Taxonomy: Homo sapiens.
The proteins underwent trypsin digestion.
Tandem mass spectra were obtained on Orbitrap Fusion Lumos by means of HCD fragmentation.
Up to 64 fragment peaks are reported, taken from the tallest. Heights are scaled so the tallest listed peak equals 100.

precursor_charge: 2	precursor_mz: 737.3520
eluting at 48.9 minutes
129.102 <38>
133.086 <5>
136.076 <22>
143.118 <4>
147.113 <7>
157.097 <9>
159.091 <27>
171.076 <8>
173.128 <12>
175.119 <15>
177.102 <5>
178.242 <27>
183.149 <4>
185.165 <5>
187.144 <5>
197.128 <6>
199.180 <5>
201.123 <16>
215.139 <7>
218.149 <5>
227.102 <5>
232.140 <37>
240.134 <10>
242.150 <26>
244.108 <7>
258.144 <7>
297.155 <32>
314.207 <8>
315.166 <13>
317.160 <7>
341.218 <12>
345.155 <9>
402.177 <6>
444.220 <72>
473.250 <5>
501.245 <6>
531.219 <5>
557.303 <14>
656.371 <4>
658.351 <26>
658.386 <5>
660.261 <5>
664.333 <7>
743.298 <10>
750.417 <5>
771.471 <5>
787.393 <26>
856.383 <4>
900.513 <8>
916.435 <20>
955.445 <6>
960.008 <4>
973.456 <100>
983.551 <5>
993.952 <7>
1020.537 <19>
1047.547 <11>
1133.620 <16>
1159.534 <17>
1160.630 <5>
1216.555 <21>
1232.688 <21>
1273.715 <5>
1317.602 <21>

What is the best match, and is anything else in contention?
(carb)-ITGWGEETLPDGR (fairly confident, 90%)

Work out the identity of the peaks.
y(9) = 973.456, y(4) = 444.220, a(1) = 129.102, y(2) = 232.140, b(3)-H2O = 297.155, imm W = 159.091, y(7) = 787.393, y(6) = 658.351, y(12) = 1317.602, y(11) = 1216.555, y(8) = 916.435, y(10) = 1159.534, y(1) = 175.119, y(5) = 557.303, b(3) = 315.166, b(2)-H2O = 240.134, b(1) = 157.097, int TGW = 345.155, int TL = 215.139, int GW = 244.108, b(2) = 258.144, y(9)-H2O = 955.445, int TL-H2O = 197.128, int TGWG = 402.177, b(4) = 501.245, int TL-CO = 187.144, a(4) = 473.250

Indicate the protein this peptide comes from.
Tubulointerstitial nephritis antigen-like (TINAGL1, Q9GZM7), residues 404 to 416.

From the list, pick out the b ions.
b1, b2, b3 and b4.

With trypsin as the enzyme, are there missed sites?
Missed sites: 0.

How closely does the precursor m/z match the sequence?
Taking 737.3521 as the calculated m/z, the error equals -0.1 ppm.